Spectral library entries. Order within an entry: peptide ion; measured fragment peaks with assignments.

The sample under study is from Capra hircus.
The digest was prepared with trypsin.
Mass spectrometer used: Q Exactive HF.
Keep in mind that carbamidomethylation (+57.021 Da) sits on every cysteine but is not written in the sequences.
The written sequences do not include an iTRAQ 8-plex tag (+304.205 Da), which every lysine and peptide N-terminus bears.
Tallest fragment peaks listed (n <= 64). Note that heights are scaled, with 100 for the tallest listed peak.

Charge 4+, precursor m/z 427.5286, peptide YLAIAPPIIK
• 126.055 | 6
• 129.102 | 5
• 130.086 | 4
• 136.076 | 27 <imm(Y)>
• 139.086 | 4
• 141.092 | 6
• 141.105 | 13
• 143.106 | 3
• 145.100 | 9
• 147.109 | 12
• 149.116 | 5
• 153.108 | 31
• 157.134 | 12 <int. LA-CO>
• 165.119 | 2
• 167.118 | 3 <int. PP-CO>
• 169.098 | 9 <int. AP>
• 183.149 | 24 <int. PI-CO>
• 185.128 | 11 <int. LA>
• 195.113 | 7 <int. PP>
• 201.182 | 16
• 203.184 | 14
• 205.191 | 8
• 211.143 | 10 <int. PI>
• 215.122 | 4
• 219.193 | 15
• 221.194 | 10
• 223.201 | 4
• 226.904 | 3
• 227.436 | 5
• 233.132 | 3
• 256.165 | 3 <int. AIA>
• 266.150 | 3 <int. APP>
• 280.201 | 8
• 291.182 | 3
• 298.212 | 3 <int. LAI>
• 304.226 | 4
• 305.210 | 15 <intact tag>
• 308.197 | 15 <int. PPI>
• 326.199 | 3
• 326.700 | 21
• 369.249 | 5 <int. LAIA>
• 379.234 | 4 <int. IAPP>
• 383.244 | 12
• 387.771 | 10 <y4 2+>
• 393.283 | 3
• 421.282 | 4 <int. PPII>
• 436.297 | 20 <y5 2+>
• 440.276 | 12 <a1>
• 450.314 | 4
• 451.315 | 57 <y1>
• 467.278 | 5
• 468.273 | 63 <b1>
• 553.361 | 4 <a2>
• 563.395 | 4
• 564.399 | 35 <y2>
• 581.357 | 39 <b2>
• 624.401 | 6 <a3>
• 651.394 | 5
• 652.393 | 100 <b3>
• 677.483 | 7 <y3>
• 765.476 | 28 <b4>
• 774.539 | 13 <y4>
• 836.515 | 20 <b5>
• 871.590 | 4 <y5>
Confidence in the match: confident, 99%

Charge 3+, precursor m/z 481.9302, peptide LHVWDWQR
• 101.071 | 3 <imm(Q)>
• 102.055 | 2
• 110.071 | 100 <imm(H)>
• 112.087 | 2 <imm(R-NH3)>
• 127.087 | 3
• 130.065 | 7
• 132.080 | 3
• 136.076 | 4
• 139.086 | 2
• 141.093 | 4
• 141.104 | 2
• 143.108 | 3
• 145.100 | 7
• 147.109 | 7
• 149.117 | 2
• 153.108 | 10
• 158.092 | 3 <y1-NH3>
• 159.091 | 19 <imm(W)>
• 163.112 | 3
• 170.060 | 8
• 175.119 | 12 <y1>
• 187.088 | 2
• 201.183 | 4
• 203.183 | 2
• 205.191 | 2
• 209.140 | 4 <int. HV-CO>
• 219.192 | 2
• 221.195 | 2
• 227.433 | 3
• 237.135 | 2 <int. HV>
• 256.185 | 3
• 264.182 | 2
• 268.142 | 2
• 269.125 | 2
• 274.119 | 2 <int. WD-CO>
• 278.180 | 11 <b2 2+>
• 285.088 | 3
• 286.152 | 5 <y2-NH3>
• 298.118 | 2
• 302.116 | 4 <int. WD>
• 303.179 | 3 <y2>
• 304.224 | 6
• 305.208 | 8
• 315.145 | 3 <int. WQ>
• 357.215 | 3
• 373.175 | 2
• 390.300 | 6 <a1>
• 401.182 | 2 <int. VWD>
• 404.277 | 3
• 417.292 | 3
• 418.293 | 49 <b1>
• 434.252 | 3
• 451.314 | 5
• 455.205 | 3
• 472.231 | 3 <y3-NH3>
• 489.256 | 21 <y3>
• 527.354 | 4
• 533.323 | 2
• 555.354 | 7 <b2>
• 587.254 | 2 <y4-NH3>
• 604.283 | 8 <y4>
• 773.329 | 1 <y5-NH3>
• 790.363 | 16 <y5>
• 889.434 | 6 <y6>
Confidence in the match: confident, 99%

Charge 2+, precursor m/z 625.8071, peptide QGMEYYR
• 102.055 | 11 <imm(E)>
• 104.053 | 22 <imm(M)>
• 112.087 | 14 <imm(R-NH3)>
• 136.076 | 100 <imm(Y)>
• 141.092 | 7
• 145.100 | 10
• 147.109 | 11
• 157.096 | 9
• 158.092 | 26 <y1-NH3>
• 159.104 | 13
• 163.111 | 10
• 175.119 | 85 <y1>
• 189.069 | 8 <int. GM>
• 201.182 | 20
• 203.183 | 16
• 205.190 | 10
• 206.092 | 14
• 219.194 | 8
• 227.433 | 11
• 227.687 | 5
• 255.083 | 5
• 261.091 | 13 <int. ME>
• 265.120 | 6
• 272.108 | 12
• 278.147 | 6
• 299.140 | 11
• 300.103 | 12 <int. GME-H2O>
• 304.227 | 7
• 305.205 | 9
• 318.113 | 11 <int. GME>
• 321.155 | 31 <y2-NH3>
• 338.181 | 8 <y2>
• 380.322 | 5
• 428.161 | 7
• 429.144 | 13
• 433.268 | 34 <b1>
• 446.172 | 8
• 462.289 | 6 <a2>
• 484.220 | 13 <y3-NH3>
• 490.288 | 29 <b2>
• 501.245 | 41 <y3>
• 518.363 | 5
• 593.336 | 13 <a3>
• 604.288 | 7
• 612.278 | 8 <y4-H2O>
• 621.331 | 23 <b3>
• 630.293 | 13 <y4>
• 722.378 | 8 <a4>
• 750.367 | 35 <b4>
• 761.331 | 17 <y5>
• 818.345 | 47 <y6>
• 828.332 | 14
• 885.439 | 13 <a5>
• 913.432 | 11 <b5>
• 928.399 | 18
• 929.382 | 29
• 946.406 | 81
• 1032.438 | 8
• 1086.501 | 8
• 1090.521 | 8
• 1102.494 | 11
• 1104.505 | 23
• 1108.505 | 27
• 1110.524 | 13
Confidence in the match: confident, 99%

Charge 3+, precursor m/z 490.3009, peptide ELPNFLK
• 129.102 | 9
• 130.086 | 5
• 136.075 | 6
• 141.092 | 17
• 143.109 | 3
• 145.101 | 8
• 147.110 | 29
• 149.117 | 3
• 153.107 | 8
• 159.104 | 7
• 167.082 | 4
• 173.129 | 10
• 183.113 | 4
• 184.108 | 4
• 190.152 | 3
• 201.124 | 4
• 201.182 | 20
• 203.184 | 41
• 205.191 | 6
• 212.103 | 22
• 213.114 | 7
• 215.121 | 4
• 219.193 | 17
• 221.194 | 30
• 223.202 | 5
• 231.126 | 4
• 233.165 | 4
• 304.222 | 3
• 305.207 | 16 <intact tag>
• 314.150 | 22
• 344.207 | 3
• 359.170 | 3 <int. PNF>
• 374.231 | 35
• 406.254 | 8 <a1>
• 419.251 | 4
• 427.235 | 4
• 433.251 | 5
• 434.250 | 100 <b1>
• 450.311 | 3
• 451.313 | 89 <y1>
• 461.300 | 3
• 473.300 | 11
• 501.333 | 3
• 519.338 | 17 <a2>
• 529.318 | 3 <b2-H2O>
• 546.329 | 3
• 547.334 | 61 <b2>
• 563.329 | 5
• 564.400 | 24 <y2>
• 591.325 | 17
• 633.429 | 3
• 651.432 | 7
• 654.334 | 20
• 676.416 | 3
• 704.410 | 13
• 711.458 | 4 <y3>
• 730.440 | 4
• 739.435 | 3
• 758.430 | 28 <b4>
• 767.422 | 5
• 877.510 | 4
• 878.501 | 3
• 886.513 | 3
• 905.503 | 3 <b5>
Confidence in the match: fairly confident, 95%

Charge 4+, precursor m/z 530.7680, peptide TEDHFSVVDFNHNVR
• 101.071 | 3
• 102.055 | 3 <imm(E)>
• 110.071 | 100 <imm(H)>
• 112.087 | 2 <imm(R-NH3)>
• 141.102 | 2
• 145.101 | 2
• 147.109 | 4
• 153.108 | 8
• 158.092 | 2 <y1-NH3>
• 159.113 | 15 <int. SV-CO>
• 171.150 | 2
• 175.119 | 11 <y1>
• 186.124 | 3
• 187.108 | 7 <int. SV>
• 201.183 | 5
• 203.184 | 3
• 207.113 | 3 <int. FS-CO>
• 217.097 | 4 <int. FS-H2O>
• 219.193 | 3
• 225.099 | 4 <int. DH-CO>
• 235.082 | 3
• 235.108 | 7 <int. FS>
• 252.109 | 6 <int. NH>
• 253.092 | 4 <int. DH>
• 263.148 | 8 <y4 2+>
• 274.187 | 6 <y2>
• 285.134 | 2 <int. HF>
• 303.144 | 6
• 305.210 | 3 <intact tag>
• 311.657 | 4 <y5-NH3 2+>
• 316.164 | 3
• 371.200 | 7 <y3-NH3>
• 380.199 | 12
• 385.192 | 8 <b4-H2O 2+>
• 388.232 | 17 <y3>
• 393.700 | 3 <y6 2+>
• 394.197 | 25 <b4 2+>
• 406.257 | 3 <b1>
• 451.314 | 3
• 453.734 | 4
• 467.731 | 8 <b5 2+>
• 493.237 | 3
• 502.242 | 25 <b6-H2O 2+>
• 511.247 | 16 <b6 2+>
• 517.282 | 6
• 525.290 | 14 <y4>
• 535.300 | 7 <b2>
• 537.777 | 2
• 551.776 | 5 <b7-H2O 2+>
• 622.307 | 3 <y5-NH3>
• 632.316 | 3 <b3-H2O>
• 637.851 | 4
• 639.332 | 9 <y5>
• 649.324 | 3 <b14 3+>
• 650.327 | 38 <b3>
• 667.830 | 3 <b9 2+>
• 759.393 | 2 <a4>
• 769.375 | 6 <b4-H2O>
• 786.401 | 9 <y6>
• 787.390 | 10 <b4>
• 884.401 | 5 <y7-NH3>
• 901.428 | 10 <y7>
• 983.468 | 3 <y8-NH3>
• 1000.499 | 6 <y8>
Confidence in the match: confident, 99%